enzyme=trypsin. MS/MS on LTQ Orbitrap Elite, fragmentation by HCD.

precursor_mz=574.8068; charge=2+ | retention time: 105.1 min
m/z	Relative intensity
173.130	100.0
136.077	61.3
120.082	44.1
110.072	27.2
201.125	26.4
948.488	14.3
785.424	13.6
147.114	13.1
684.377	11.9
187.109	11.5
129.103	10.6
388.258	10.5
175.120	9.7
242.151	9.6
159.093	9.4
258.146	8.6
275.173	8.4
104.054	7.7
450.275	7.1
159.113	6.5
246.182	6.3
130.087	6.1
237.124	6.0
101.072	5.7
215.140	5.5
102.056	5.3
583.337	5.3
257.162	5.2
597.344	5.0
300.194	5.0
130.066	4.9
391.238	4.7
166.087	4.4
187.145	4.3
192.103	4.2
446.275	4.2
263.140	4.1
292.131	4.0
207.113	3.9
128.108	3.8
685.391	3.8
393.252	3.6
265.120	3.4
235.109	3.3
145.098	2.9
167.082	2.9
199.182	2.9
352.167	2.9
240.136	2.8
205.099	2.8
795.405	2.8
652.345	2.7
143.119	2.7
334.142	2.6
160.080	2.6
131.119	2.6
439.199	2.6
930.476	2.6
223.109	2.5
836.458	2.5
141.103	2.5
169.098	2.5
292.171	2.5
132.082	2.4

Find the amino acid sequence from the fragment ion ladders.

The precursor appears at m/z 574.8068 with charge 2+; its neutral mass is 1147.599 Da.

Take water plus a proton (19.018) as the start and read the y series from the C-terminus:
y1 147.114: +128.096 = K
y2 246.182: +99.068 = V
y3 393.252: +147.070 = F
y4 450.275: +57.023 = G
y5 597.344: +147.069 = F
y6 684.377: +87.033 = S
y7 785.424: +101.047 = T
y8 948.488: +163.064 = Y
Taking the last y ion from MH+ leaves 200.12 = a gap that could be L/I + S, or T + V

Combined: <200.12>YTSFGFVK. These steps give only the mass of each gap.

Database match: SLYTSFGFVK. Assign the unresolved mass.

The gap of 200.12 is SL, calculated 200.116.
The whole peptide comes to 1147.591 Da, against 1147.599 measured.

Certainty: 99%
Marked peaks: 173.130 a2, 136.077 imm Y, 120.082 imm F, 201.125 b2, 948.488 y8, 785.424 y7, 147.114 y1, 684.377 y6, 129.103 y1-H2O, 450.275 y4, 246.182 y2, 130.087 y1-NH3, 237.124 YT-CO internal, 597.344 y5, 292.131 SFG internal, 207.113 SF-CO internal, 393.252 y3, 265.120 YT internal, 235.109 SF internal, 352.167 FGF internal, 205.099 FG internal, 439.199 SFGF internal, 930.476 y8-H2O